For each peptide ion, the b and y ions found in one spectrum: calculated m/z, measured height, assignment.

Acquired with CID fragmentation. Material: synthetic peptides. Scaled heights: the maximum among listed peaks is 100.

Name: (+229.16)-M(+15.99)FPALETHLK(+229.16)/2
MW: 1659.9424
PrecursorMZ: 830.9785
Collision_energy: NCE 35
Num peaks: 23
376.28 45 y1
377.21 25 b1
485.30 1 y6^2
489.36 29 y2
524.27 23 b2
569.35 6 y8^2
586.80 2 b8^2
621.33 4 b3
626.42 17 y3
642.88 18 y9^2
643.34 1 b9^2
692.36 5 b4
727.47 48 y4
805.45 10 b5
856.51 14 y5
934.49 25 b6
969.59 11 y6
1035.54 9 b7
1040.63 6 y7
1137.68 100 y8
1172.60 13 b8
1284.75 29 y9
1285.68 31 b9

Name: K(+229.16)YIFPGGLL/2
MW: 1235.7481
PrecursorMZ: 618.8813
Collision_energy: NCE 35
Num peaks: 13
245.19 2 y2
439.77 2 b5^2
456.28 96 y5
468.28 1 b6^2
496.79 11 b7^2
521.33 3 b2
553.33 100 b8^2
603.35 16 y6
634.41 17 b3
716.43 2 y7
781.48 97 b4
935.56 2 b6
992.58 4 b7

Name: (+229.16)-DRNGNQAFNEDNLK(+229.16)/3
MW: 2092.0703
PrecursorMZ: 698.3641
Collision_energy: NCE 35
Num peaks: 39
245.18 1 y2^2
251.15 2 b2^2
308.17 2 b3^2
345.20 13 b1
376.28 32 y1
393.71 5 b5^2
424.24 1 y5^2
457.74 18 b6^2
489.36 17 y2
493.25 25 b7^2
501.30 2 b2
554.80 1 y7^2
566.79 16 b8^2
590.31 1 y8^2
603.40 65 y3
615.34 11 b3
623.81 46 b9^2
654.34 8 y9^2
672.36 4 b4
688.33 21 b10^2
718.43 22 y4
739.88 2 y11^2
745.84 100 b11^2
786.41 4 b5
796.90 2 y12^2
802.87 12 b12^2
847.47 15 y5
859.41 18 b13^2
874.95 15 y13^2
914.46 5 b6
961.52 29 y6
985.50 7 b7
1108.58 7 y7
1132.57 4 b8
1179.62 2 y8
1246.61 1 b9
1375.66 1 b10
1478.74 1 y11
1490.68 1 b11

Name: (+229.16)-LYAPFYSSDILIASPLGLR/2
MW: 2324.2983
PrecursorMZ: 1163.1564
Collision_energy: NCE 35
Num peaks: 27
343.25 14 b1
506.32 52 b2
555.36 9 y5
577.35 65 b3
642.39 12 y6
674.41 2 b4
713.43 20 y7
821.48 12 b5
826.51 14 y8
939.60 12 y9
984.54 12 b6
1052.68 44 y10
1071.57 7 b7
1167.71 2 y11
1254.74 10 y12
1273.63 32 b9
1341.77 22 y13
1386.71 9 b10
1499.80 15 b11
1504.84 14 y14
1612.88 15 b12
1651.91 6 y15
1683.92 10 b13
1748.96 100 y16
1770.95 7 b14
1820.00 22 y17
1983.06 18 y18

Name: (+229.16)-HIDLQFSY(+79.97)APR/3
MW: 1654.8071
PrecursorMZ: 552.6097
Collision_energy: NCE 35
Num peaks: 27
175.12 1 y1
272.17 4 y2
298.17 12 b3^2
337.14 6 y5^2
343.21 5 y3
354.72 18 b4^2
367.23 3 b1
410.67 31 y6^2
418.75 100 b5^2
474.70 6 y7^2
480.31 4 b2
492.28 23 b6^2
531.24 8 y8^2
535.80 11 b7^2
586.24 18 y4
588.76 1 y9^2
595.34 16 b3
645.30 1 y10^2
657.31 3 b8^2
673.27 43 y5
692.83 4 b9^2
708.42 17 b4
741.36 2 b10^2
820.34 49 y6
836.48 18 b5
948.40 2 y7
983.55 2 b6

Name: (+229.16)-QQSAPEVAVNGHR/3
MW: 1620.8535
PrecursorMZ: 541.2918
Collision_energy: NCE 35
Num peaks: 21
175.12 3 y1
242.12 2 y4^2
291.66 3 y5^2
312.18 2 y2
327.18 7 y6^2
369.20 10 y3
376.71 6 y7^2
483.24 30 y4
486.29 5 b2
489.76 100 y9^2
525.28 7 y10^2
582.31 39 y5
644.36 6 b4
653.35 53 y6
724.38 7 b12^2
752.42 26 y7
870.45 21 b6
881.46 2 y8
969.52 5 b7
978.51 3 y9
1040.56 2 b8

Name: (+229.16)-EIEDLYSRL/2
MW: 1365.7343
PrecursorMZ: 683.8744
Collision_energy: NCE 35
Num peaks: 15
359.21 12 b1
375.24 1 y3
472.30 6 b2
504.77 1 y8^2
538.30 16 y4
601.34 14 b3
618.33 45 b8^2
651.38 89 y5
716.37 100 b4
766.41 11 y6
829.45 21 b5
895.45 7 y7
992.51 13 b6
1008.54 12 y8
1079.55 5 b7

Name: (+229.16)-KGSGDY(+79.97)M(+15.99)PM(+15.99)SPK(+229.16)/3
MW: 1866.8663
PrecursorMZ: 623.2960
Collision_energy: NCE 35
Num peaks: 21
376.28 8 y1
402.73 100 y5^2
415.29 3 b2
459.20 2 b6^2
473.33 36 y2
476.25 11 y6^2
502.32 2 b3
532.72 16 b7^2
559.34 6 b4
560.36 31 y3
581.25 5 b8^2
597.76 13 y7^2
654.76 22 b9^2
674.37 5 b5
698.28 22 b10^2
707.40 3 y4
727.30 2 y10^2
746.81 2 b11^2
804.45 17 y5
917.40 6 b6
1064.43 42 b7